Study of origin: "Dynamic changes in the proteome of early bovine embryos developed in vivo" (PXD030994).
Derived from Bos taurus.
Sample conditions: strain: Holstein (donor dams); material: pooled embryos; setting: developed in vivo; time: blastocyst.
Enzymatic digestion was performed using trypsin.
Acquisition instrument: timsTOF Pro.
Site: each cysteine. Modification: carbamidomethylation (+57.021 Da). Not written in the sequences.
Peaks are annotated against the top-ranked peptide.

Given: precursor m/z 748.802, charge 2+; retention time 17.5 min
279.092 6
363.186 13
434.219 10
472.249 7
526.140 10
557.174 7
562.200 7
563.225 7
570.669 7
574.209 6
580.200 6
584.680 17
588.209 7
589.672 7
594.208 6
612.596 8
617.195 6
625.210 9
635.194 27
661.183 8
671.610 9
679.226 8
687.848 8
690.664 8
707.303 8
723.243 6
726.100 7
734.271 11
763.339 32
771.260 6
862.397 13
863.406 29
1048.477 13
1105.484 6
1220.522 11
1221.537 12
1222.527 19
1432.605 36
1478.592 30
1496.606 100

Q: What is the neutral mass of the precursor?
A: That works out to 1495.589 Da: (m/z − 1.00728) × 2.

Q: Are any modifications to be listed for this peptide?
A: Yes. Modification entry: oxidation on M1.

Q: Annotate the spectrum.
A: y3 at 363.186, y4 at 434.219, y7 at 763.339, y8 at 862.397, y10 at 1048.477, y11 at 1105.484, y12 at 1220.522, b6 at 635.194, b7 at 734.271, b6-H2O at 617.195, p at 1496.606

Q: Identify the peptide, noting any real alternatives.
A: {"M[+15.9949]EDGGEVEEAASEK": "99%"}

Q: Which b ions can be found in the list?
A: b6 and b7.

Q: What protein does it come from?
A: 17S U2 SnRNP complex component HTATSF1 (HTATSF1, A0A3Q1ML81), residues 434 to 447.

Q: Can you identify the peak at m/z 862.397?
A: The ion y8 accounts for m/z 862.397: the last 8 residues (VEEAASEK), charge 1+.

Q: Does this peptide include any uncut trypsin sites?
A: No.